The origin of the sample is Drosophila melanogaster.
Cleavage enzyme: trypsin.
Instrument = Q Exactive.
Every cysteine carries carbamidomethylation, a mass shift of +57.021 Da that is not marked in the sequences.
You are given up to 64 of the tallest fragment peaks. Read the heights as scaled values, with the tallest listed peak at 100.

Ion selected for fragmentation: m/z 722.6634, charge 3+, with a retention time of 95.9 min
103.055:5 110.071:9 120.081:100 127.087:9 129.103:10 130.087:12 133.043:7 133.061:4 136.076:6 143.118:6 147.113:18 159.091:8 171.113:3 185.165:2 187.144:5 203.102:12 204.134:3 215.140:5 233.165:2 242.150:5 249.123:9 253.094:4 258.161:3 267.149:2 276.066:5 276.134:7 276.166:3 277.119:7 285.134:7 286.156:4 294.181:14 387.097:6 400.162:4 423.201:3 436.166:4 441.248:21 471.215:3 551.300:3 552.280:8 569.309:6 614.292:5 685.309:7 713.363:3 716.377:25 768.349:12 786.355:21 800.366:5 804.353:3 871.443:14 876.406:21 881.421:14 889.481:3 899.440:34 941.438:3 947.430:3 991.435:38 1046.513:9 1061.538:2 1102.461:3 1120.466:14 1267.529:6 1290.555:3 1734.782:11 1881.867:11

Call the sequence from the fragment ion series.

Precursor: m/z 722.6634; charge: 3+; neutral mass: 2164.968 Da.

The y series goes from the C-terminus, and its starting value is water plus a proton (19.018):
y1 147.113: +128.095 = K
y2 294.181: +147.068 = F
y3 441.248: +147.067 = F
y4 569.309: +128.061 = Q
y5 716.377: +147.068 = F
y6 876.406: +160.029 = C(+57.02)
y7 991.435: +115.029 = D
y8 1120.466: +129.031 = E
y9 1267.529: +147.063 = F
Spacing between the final y ion and MH+: 898.45 = a gap that this step does not resolve

b ions: N-terminus first, starting mass one proton (1.007):
b2 286.156: +285.149 = a gap that may be E + R, or V + W (this step gives no order)
b(n) 685.309: +399.153 = a gap that this step does not resolve
b(n) 786.355: +101.046 = T
b(n) 899.440: +113.085 = L/I
b(n) 1046.513: +147.073 = F

Combined: (285.149 Da)(399.153 Da)TLFEDCFQFFK. These steps give only the mass of each gap. Leu and Ile weigh the same, so both are written L.

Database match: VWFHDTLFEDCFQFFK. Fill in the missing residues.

285.149 Da is VW, whose residues add up to 285.148.
399.153 Da is FHD, whose residues add up to 399.154.
Its calculated mass is 2164.972 Da, and the precursor gives 2164.968.

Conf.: 0.99
Annotation: 110.071 is Imm-H | 120.081 is Imm-F | 129.103 is y1-H2O | 130.087 is y1-NH3 | 133.043 is Imm-C(cam) | 147.113 is y1 | 159.091 is Imm-W | 187.144 is int TL-CO | 215.140 is int TL | 249.123 is int FE-CO | 253.094 is int HD | 258.161 is a2 | 276.066 is int DC | 276.134 is int FQ | 277.119 is int FE | 285.134 is int FH | 286.156 is b2 | 294.181 is y2 | 400.162 is int FHD | 423.201 is int FQF | 436.166 is int CFQ | 441.248 is y3 | 471.215 is int WFH | 551.300 is y4-H2O | 569.309 is y4 | 685.309 is b5 | 716.377 is y5 | 768.349 is b6-H2O | 786.355 is b6 | 871.443 is a7 | 876.406 is y6 | 881.421 is b7-H2O | 899.440 is b7 | 991.435 is y7 | 1046.513 is b8 | 1102.461 is y8-H2O | 1120.466 is y8 | 1267.529 is y9